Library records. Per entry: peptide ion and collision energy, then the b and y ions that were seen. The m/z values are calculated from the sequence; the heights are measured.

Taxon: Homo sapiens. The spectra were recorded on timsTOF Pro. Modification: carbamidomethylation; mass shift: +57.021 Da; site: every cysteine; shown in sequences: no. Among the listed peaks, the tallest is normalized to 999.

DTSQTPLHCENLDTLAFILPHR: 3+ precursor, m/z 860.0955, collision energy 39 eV
409.231 999 y3
427.256 434 y7++
432.173 631 b4
522.315 192 y4
533.220 504 b5
635.399 747 y5
642.270 500 b11++
769.920 101 y13++
782.467 833 y6
806.849 737 b14++
853.504 888 y7
880.416 434 b8
966.588 298 y8
972.444 641 b17++
1023.533 197 y17++
1067.636 404 y9
1085.528 389 b19++
1169.489 182 b10
1182.663 45 y10

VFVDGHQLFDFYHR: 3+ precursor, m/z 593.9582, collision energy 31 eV
247.144 679 b2
312.178 495 y2
461.239 354 b4
522.269 359 b9++
563.277 461 y8++
622.310 999 y4
660.318 587 y10++
717.831 761 y11++
737.337 461 y5
767.365 422 y12++
783.378 601 b7
840.900 402 y13++
884.405 742 y6
997.489 829 y7
1125.548 412 y8
1158.558 437 b10
1262.607 315 y9

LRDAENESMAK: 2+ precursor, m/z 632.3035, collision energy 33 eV
385.219 999 b3
436.222 486 y4
585.299 407 b5
679.308 690 y6
699.342 769 b6
828.385 601 b7
915.417 336 b8

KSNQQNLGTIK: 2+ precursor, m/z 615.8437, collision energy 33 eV
260.197 999 y2
418.266 771 y4
458.236 511 b4
531.350 858 y5
645.393 810 y6
700.337 472 b6
773.452 488 y7
813.421 362 b7
870.443 527 b8
901.510 315 y8
971.490 841 b9
1084.575 503 b10
1102.585 779 y10

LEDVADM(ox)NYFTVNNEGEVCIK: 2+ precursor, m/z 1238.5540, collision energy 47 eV
420.228 182 y3
519.296 663 y4
1062.488 463 y9
1067.435 999 b9
1161.557 409 y10
1409.673 472 y12

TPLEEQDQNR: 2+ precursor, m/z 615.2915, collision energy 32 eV
312.192 819 b3
532.247 310 y4
660.306 739 y5
698.336 719 b6
789.349 709 y6
918.391 999 y7
1031.475 679 y8

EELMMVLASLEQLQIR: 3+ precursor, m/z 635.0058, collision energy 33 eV
259.092 485 b2
288.203 502 y2
393.727 925 y6++
657.404 999 y5
733.326 474 b6
786.447 565 y6
986.563 337 y8
1057.600 428 y9

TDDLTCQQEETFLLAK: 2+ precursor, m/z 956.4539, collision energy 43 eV
331.234 999 y3
332.109 642 b3
445.193 678 b4
546.241 333 b5
591.386 280 y5
692.434 614 y6
821.477 561 y7
950.519 327 y8
1078.578 310 y9
1366.667 315 y11
1467.715 181 y12

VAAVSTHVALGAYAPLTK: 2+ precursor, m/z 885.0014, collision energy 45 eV
242.150 563 b3
428.250 610 b5
458.297 999 y4
529.334 402 y5
666.357 570 b7
692.398 396 y6
765.425 577 b8
820.456 188 y8
836.462 402 b9
933.540 483 y9
949.547 523 b10
1004.578 603 y10
1006.568 201 b11
1077.605 134 b12
1103.646 355 y11
1341.753 603 y13
1428.785 503 y14

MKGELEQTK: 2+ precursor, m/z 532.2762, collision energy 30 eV
317.164 155 b3
376.219 388 y3
505.262 430 y4
618.346 559 y5
747.388 419 y6
804.410 999 y7
932.505 347 y8

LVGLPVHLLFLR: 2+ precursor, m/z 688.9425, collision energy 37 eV
213.160 658 b2
270.181 999 b3
383.265 754 b4
548.355 464 y4
661.440 393 y5
798.498 239 y6
897.567 277 y7
942.614 329 b9
994.620 393 y8
1164.725 774 y10

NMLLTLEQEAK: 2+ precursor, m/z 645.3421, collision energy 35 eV
218.150 324 y2
246.091 180 b2
347.193 389 y3
359.175 330 b3
475.251 543 y4
573.307 167 b5
604.294 309 y5
717.378 523 y6
818.425 778 y7
931.509 999 y8
943.492 170 b8
1044.594 355 y9

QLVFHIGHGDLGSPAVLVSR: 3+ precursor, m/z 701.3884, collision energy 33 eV
361.219 646 y3
371.235 999 y7++
414.751 383 y8++
474.303 117 y4
552.783 308 b10++
573.372 212 y5
609.325 413 b11++
644.409 176 y6
654.357 263 y13++
681.352 332 b13++
682.868 105 y14++
741.462 586 y7
807.939 311 y16++
828.494 150 y8
881.473 299 y17++
885.515 197 y9
931.008 766 y18++
987.550 293 y19++
998.599 114 y10
1113.626 90 y11
1170.648 272 y12
1361.696 203 b13